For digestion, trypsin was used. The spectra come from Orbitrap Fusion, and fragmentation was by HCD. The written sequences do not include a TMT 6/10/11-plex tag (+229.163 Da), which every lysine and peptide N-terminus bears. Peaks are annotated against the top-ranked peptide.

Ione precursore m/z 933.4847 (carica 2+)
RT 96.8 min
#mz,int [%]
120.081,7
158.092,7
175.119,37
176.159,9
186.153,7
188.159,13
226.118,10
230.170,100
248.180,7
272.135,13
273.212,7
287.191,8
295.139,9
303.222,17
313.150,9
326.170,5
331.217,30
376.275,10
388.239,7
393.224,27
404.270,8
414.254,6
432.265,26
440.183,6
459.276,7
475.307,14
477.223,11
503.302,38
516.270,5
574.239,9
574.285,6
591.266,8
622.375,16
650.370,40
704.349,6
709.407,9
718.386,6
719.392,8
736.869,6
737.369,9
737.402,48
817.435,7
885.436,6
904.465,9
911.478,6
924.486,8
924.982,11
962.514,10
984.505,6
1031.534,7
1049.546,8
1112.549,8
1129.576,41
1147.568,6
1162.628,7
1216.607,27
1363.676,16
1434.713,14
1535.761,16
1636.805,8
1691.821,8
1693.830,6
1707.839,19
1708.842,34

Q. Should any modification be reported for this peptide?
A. No, nothing to report.

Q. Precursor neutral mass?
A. A neutral mass of 1864.955 Da follows from (m/z − 1.00728) × 2.

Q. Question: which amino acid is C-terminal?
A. It is arginine (R).

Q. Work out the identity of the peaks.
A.
y_1: 175.12
y_4: 477.22
y_5: 591.27
y_6: 704.35
y_7: 817.44
y_8: 904.47
y_10: 1129.58
y_11: 1216.61
y_12: 1363.68
y_13: 1434.71
y_14: 1535.76
b_1: 331.22
b_2: 432.27
b_3: 503.30
b_4: 650.37
b_5: 737.40
b_7: 962.51
b_8: 1049.55
b_9: 1162.63
y_1-NH3: 158.09
y_2-NH3: 272.14
y_5-NH3: 574.24
y_10-NH3: 1112.55
b_2-H2O: 414.25
b_5-H2O: 719.39
b_8-H2O: 1031.53
a_1: 303.22
a_2: 404.27
a_3: 475.31
a_4: 622.38
a_5: 709.41
parent-H2O++: 924.49
parent-NH3++: 924.98
internal PQ: 226.12
internal SPQ-H2O: 295.14
internal SPQ: 313.15
F immonium: 120.08
tag ion: 230.17

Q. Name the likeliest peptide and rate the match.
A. TTAFSPQSLLNGMNR, probability 0.90

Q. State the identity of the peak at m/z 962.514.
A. Peak at m/z 962.514, assigned b_7: the first 7 residues (TTAFSPQ), charge 1+.